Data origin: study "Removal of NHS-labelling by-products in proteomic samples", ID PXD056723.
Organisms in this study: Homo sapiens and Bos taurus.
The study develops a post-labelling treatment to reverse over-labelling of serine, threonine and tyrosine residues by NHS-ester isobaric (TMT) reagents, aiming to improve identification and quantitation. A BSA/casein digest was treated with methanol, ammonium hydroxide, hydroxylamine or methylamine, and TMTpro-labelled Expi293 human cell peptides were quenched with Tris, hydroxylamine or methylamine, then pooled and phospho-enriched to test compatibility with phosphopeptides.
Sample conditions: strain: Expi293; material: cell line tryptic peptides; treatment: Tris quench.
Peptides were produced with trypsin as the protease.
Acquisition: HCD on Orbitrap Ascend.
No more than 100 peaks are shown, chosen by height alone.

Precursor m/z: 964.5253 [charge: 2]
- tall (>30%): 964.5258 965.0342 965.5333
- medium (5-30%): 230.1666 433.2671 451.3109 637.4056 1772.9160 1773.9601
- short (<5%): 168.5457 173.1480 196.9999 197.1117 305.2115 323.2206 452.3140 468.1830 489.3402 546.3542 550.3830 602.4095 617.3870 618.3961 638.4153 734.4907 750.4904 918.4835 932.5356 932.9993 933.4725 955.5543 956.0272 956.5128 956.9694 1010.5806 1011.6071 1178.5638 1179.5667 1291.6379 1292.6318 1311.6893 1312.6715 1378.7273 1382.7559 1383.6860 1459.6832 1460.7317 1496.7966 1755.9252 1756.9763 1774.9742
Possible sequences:
1. [+304.2071]-QLAGEDMEISVK[+304.2071] (almost certain, 99%)
Mods: a TMTpro tag on the N-terminus and a TMTpro tag on K12
Precursor error: -11.5 ppm
Matched intensity: 76%
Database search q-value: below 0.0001
Fragment annotation: intact tag 305.21 | b1 433.27 | y1 451.31 | y1 M+1 452.31 | b2 546.35 | y2 550.38 | b3 617.39 | b3 M+1 618.40 | y3 637.41 | y4 750.49 | b6 918.48 | precursor-NH3^2 956.03 | precursor^2 964.53 | precursor^2 M+1 965.03 | precursor^2 M+2 965.53 | y6 1010.58 | b8 1178.56 | b8 M+1 1179.57 | b9 1291.64 | b9 M+1 1292.63 | y9 1311.69 | b11-NH3 1460.73